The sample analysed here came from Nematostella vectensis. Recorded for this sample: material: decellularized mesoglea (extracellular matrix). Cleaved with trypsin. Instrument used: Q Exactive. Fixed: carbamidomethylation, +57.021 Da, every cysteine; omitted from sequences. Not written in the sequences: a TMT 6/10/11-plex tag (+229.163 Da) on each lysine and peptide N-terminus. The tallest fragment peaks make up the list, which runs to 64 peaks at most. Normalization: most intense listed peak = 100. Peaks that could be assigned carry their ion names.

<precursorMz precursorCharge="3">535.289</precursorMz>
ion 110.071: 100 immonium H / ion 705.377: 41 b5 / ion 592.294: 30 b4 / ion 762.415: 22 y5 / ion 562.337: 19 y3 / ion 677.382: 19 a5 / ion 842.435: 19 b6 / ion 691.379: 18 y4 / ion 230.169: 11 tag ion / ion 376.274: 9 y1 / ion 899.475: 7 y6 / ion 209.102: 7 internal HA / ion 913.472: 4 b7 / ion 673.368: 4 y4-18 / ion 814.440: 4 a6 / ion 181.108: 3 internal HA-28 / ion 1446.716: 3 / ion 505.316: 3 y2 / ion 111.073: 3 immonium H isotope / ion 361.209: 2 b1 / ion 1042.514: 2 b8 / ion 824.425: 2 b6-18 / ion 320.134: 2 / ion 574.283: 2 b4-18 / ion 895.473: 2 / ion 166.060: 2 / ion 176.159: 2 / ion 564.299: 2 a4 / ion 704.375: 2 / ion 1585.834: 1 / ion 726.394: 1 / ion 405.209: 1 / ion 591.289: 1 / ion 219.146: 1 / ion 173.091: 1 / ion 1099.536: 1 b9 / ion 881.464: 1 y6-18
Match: MSSGIHAEGEK [99%]
Modifications: only the fixed ones
Formula: C62[13C]8H116N16[15N]2O22S
Theoretical neutral mass: 1602.8441 Da
Explained intensity: 95%
Neutral mass: 1602.845 Da
Specificity: one end was not made by the enzyme